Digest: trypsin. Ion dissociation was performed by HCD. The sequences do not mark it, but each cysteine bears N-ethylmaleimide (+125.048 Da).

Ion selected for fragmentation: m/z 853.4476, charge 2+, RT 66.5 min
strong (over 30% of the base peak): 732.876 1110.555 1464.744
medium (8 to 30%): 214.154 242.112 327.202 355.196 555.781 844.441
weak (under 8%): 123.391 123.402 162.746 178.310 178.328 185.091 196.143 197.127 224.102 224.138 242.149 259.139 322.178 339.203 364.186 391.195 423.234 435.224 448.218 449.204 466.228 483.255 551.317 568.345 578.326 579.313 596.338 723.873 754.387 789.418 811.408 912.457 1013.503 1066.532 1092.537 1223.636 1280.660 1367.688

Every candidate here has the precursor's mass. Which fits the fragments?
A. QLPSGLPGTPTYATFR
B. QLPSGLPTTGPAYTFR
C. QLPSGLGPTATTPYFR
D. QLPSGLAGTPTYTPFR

It's B: QLPSGLPTTGPAYTFR. Matched b and y ions by option: 14 for A, 17 for B, 12 for C and 12 for D.

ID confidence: confident
Marked peaks: 185.091: int. PS, 214.154: a2, 224.102: int. PSG-H2O, 224.138: b2-H2O, 242.112: int. PSG, 242.149: b2, 322.178: b3-NH3, 339.203: b3, 355.196: int. LPSG, 423.234: y3, 448.218: y8-NH3^2, 466.228: b5-NH3, 483.255: b5, 555.781: y10^2, 568.345: a6, 578.326: b6-H2O, 579.313: b6-NH3, 596.338: b6, 723.873: y14-H2O^2, 732.876: y14^2, 754.387: y6, 789.418: y15^2, 811.408: y7, 844.441: parent-H2O^2, 912.457: y8, 1013.503: y9, 1092.537: y10-H2O, 1110.555: y10, 1223.636: y11, 1280.660: y12, 1367.688: y13, 1464.744: y14